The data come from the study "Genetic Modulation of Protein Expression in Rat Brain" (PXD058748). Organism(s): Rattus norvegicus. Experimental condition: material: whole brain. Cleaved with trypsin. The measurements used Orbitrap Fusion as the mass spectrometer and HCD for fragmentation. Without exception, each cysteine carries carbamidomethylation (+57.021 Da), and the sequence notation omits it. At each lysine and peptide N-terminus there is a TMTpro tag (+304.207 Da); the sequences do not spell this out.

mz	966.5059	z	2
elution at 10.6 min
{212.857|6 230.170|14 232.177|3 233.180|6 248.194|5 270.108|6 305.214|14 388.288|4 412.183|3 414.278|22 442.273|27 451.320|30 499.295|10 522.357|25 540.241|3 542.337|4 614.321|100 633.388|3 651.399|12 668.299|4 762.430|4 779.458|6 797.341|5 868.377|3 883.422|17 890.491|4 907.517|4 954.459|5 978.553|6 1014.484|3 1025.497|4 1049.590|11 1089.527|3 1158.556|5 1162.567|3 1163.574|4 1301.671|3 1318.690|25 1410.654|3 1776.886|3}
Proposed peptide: HGDPGDAAQQEAK
Posterior probability: 99%
Other possibilities: none
Modifications: only the fixed ones; Molecular formula: C69[13C]14H132N20[15N]4O28; Theoretical neutral mass: 1930.9994 Da; Share of listed intensity explained: 82%; Cleavages seen: 10 of 12; From protein: Programmed cell death protein 5 (rCG_53732, A6JAC4); Residues: 21-33; Organism: Rattus norvegicus; Observed mass: 1930.997 Da; Stretches of unproven order: P4-D6
Explained peaks: y1 451.320 | y2 522.357 | y3 651.399 | y4 779.458 | y5 907.517 | y6 978.553 | y7 1049.590 | y10 1318.690 | b1 442.273 | b2 499.295 | b3 614.321 | b6 883.422 | b7 954.459 | b8 1025.497 | b11 1410.654 | y3-H2O 633.388 | y4-NH3 762.430 | y5-NH3 890.491 | y10-NH3 1301.671 | a1 414.278 | int GDP 270.108 | int PGDAA 412.183 | int PGDAAQ 540.241 | intact tag 305.214